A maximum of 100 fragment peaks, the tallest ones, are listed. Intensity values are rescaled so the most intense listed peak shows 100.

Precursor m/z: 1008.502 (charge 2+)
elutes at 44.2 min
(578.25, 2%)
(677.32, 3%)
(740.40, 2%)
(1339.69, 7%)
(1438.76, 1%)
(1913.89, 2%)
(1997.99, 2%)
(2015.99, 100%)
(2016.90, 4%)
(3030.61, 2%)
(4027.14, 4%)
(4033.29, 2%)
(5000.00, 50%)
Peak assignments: 740.40 [y6], 1339.69 [y11], 1438.76 [y12 +V], 578.25 [b5], 677.32 [b6 +V], 2015.99 [precursor]
Peptide candidates:
#1 GYDELVPHHIDVVHETR (prob. 60%)

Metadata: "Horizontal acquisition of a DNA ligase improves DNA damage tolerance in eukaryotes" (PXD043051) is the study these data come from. This one is from Adineta vaga. Digested with trypsin. Measured on timsTOF Pro.